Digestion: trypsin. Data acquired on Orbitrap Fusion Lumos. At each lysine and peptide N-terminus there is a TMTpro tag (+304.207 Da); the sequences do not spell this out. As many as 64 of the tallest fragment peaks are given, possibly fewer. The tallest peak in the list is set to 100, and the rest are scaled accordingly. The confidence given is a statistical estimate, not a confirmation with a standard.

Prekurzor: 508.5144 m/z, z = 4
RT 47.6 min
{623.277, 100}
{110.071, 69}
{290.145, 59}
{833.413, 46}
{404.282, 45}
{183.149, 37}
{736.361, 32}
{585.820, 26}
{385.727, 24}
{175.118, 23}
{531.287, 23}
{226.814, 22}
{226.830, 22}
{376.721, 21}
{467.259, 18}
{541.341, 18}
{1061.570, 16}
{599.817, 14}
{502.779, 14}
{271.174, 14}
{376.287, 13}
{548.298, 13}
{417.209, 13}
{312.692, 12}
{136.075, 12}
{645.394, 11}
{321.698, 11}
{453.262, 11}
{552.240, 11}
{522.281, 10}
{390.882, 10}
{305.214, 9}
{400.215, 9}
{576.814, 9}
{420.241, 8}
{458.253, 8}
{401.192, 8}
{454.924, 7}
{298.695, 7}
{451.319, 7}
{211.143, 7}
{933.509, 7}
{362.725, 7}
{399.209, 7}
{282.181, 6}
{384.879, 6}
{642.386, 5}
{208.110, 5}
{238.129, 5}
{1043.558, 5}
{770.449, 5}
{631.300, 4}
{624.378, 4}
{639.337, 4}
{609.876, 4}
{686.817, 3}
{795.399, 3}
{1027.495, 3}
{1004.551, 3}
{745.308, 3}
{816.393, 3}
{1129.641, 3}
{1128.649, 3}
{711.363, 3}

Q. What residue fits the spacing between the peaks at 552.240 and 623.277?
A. The separation is 71.037, consistent with alanine (A) at residue mass 71.037.

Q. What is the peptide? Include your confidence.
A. {"VHTQYAGHPIAFDDR": 0.99}

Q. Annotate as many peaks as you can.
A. 623.277 [y5]; 110.071 [imm. H]; 290.145 [y2]; 833.413 [y7]; 404.282 [b1]; 183.149 [internal-PI-CO]; 736.361 [y6]; 385.727 [b4(2+)]; 175.118 [y1]; 531.287 [b7(2+)]; 376.721 [b4-H2O(2+)]; 467.259 [b5(2+)]; 541.341 [b2]; 1061.570 [b7]; 599.817 [b8(2+)]; 502.779 [b6(2+)]; 271.174 [b2(2+)]; 376.287 [a1]; 417.209 [y7(2+)]; 312.692 [b3-H2O(2+)]; 136.075 [imm. Y]; 321.698 [b3(2+)]; 552.240 [y4]; 522.281 [b7-H2O(2+)]; 305.214 [tag ion]; 400.215 [b8(3+)]; 458.253 [b5-H2O(2+)]; 211.143 [internal-PI]; 933.509 [b5]; 282.181 [internal-PIA]; 642.386 [b3]; 1043.558 [b7-H2O]; 770.449 [b4]; 631.300 [y11(2+)]; 624.378 [b3-H2O]; 639.337 [b9-H2O(2+)]; 686.817 [y12-NH3(2+)]; 1027.495 [y9]; 1004.551 [b6]; 816.393 [y7-NH3]